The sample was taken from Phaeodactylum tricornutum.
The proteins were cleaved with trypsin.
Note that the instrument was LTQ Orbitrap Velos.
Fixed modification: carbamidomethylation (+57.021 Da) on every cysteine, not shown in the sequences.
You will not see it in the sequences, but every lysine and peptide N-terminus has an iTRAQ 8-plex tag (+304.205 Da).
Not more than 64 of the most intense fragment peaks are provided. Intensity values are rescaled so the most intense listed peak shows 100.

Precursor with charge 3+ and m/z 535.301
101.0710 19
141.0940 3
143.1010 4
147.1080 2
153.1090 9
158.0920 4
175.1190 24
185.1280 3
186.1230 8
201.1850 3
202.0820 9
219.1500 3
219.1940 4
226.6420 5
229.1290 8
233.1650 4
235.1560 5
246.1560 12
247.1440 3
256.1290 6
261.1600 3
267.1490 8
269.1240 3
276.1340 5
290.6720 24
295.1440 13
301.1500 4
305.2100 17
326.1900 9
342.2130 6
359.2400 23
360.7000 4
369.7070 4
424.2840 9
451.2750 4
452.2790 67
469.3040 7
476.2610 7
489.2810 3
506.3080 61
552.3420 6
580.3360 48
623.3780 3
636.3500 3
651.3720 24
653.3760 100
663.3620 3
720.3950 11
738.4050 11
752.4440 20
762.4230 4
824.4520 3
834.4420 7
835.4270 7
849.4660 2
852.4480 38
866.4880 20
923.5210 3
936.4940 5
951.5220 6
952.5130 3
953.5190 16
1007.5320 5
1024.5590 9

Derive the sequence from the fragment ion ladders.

The uncharged mass of the precursor at m/z 535.301 (3+) is 1602.881 Da.

y ions in order from the C-terminus, measured from water plus a proton (19.018):
y1 175.1190: +156.1012 = R
y2 246.1560: +71.0370 = A
y3 359.2400: +113.0840 = L/I
y4 506.3080: +147.0680 = F
y5 653.3760: +147.0680 = F
y6 752.4440: +99.0680 = V
y7 866.4880: +114.0440 = N
y8 953.5190: +87.0310 = S
y9 1024.5590: +71.0400 = A
From the last y ion up to MH+: 579.33 = possibly F + Q, after taking off the terminal +304.21 (order not shown)

b ladder from the N-terminus, baseline proton = 1.007:
b1 452.2790: +451.2717 = F with the terminal +304.21
b2 580.3360: +128.0570 = Q
b3 651.3720: +71.0360 = A
b4 738.4050: +87.0330 = S
b5 852.4480: +114.0430 = N
b6 951.5220: +99.0740 = V

Sequence matched: FQASNVFFIAR (theoretical mass 1602.883 Da). The masses do not tell L from I, so that choice is not read from the ladders.

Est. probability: 99%
Marked peaks: 175.1190: y1, 246.1560: y2, 359.2400: y3, 506.3080: y4, 653.3760: y5, 752.4440: y6, 866.4880: y7, 953.5190: y8, 1024.5590: y9, 452.2790: b1, 580.3360: b2, 651.3720: b3, 738.4050: b4, 852.4480: b5, 951.5220: b6, 158.0920: y1-NH3, 229.1290: y2-NH3, 342.2130: y3-NH3, 489.2810: y4-NH3, 636.3500: y5-NH3, 849.4660: y7-NH3, 936.4940: y8-NH3, 1007.5320: y9-NH3, 720.3950: b4-H2O, 834.4420: b5-H2O, 835.4270: b5-NH3, 424.2840: a1, 552.3420: a2, 623.3780: a3, 824.4520: a5, 923.5210: a6, 185.1280: IA internal, 202.0820: SN internal, 219.1500: VF-CO internal, 233.1650: FI-CO internal, 247.1440: VF internal, 261.1600: FI internal, 267.1490: FF-CO internal, 295.1440: FF internal, 301.1500: SNV internal, 101.0710: Q immonium, 305.2100: whole tag